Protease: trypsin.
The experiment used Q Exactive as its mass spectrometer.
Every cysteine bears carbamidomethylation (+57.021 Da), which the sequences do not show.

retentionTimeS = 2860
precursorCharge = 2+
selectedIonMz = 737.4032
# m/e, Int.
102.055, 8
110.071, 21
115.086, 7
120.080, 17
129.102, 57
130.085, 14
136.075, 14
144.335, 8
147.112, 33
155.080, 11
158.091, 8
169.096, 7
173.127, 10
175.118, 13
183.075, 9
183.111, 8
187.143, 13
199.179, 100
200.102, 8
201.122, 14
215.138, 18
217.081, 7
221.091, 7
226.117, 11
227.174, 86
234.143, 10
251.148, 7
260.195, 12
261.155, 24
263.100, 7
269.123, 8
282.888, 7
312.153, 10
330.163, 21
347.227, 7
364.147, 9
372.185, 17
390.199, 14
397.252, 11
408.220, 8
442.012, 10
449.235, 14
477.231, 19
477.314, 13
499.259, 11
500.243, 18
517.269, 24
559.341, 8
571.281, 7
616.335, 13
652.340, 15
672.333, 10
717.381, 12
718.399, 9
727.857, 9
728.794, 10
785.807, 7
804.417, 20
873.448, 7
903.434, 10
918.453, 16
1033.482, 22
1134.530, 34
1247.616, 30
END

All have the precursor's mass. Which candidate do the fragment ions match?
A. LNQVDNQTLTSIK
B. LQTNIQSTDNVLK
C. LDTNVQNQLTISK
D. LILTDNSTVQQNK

Pick D, LILTDNSTVQQNK. Totals of matched b and y ions: 3 for A, 2 for B, 4 for C and 11 for D.

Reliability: 90%
Ion assignments: 129.102: y1-H2O; 130.085: y1-NH3; 147.112: y1; 173.127: int TV-CO; 183.111: int TV-H2O; 187.143: int LT-CO; 199.179: a2; 201.122: int TV; 215.138: int LT; 217.081: int TD; 227.174: b2; 261.155: y2; 312.153: int LTD-H2O; 330.163: int LTD; 372.185: y3-NH3; 499.259: y4-H2O; 500.243: y4-NH3; 517.269: y4; 616.335: y5; 672.333: y12-NH3^2; 717.381: y6; 804.417: y7; 918.453: y8; 1033.482: y9; 1134.530: y10; 1247.616: y11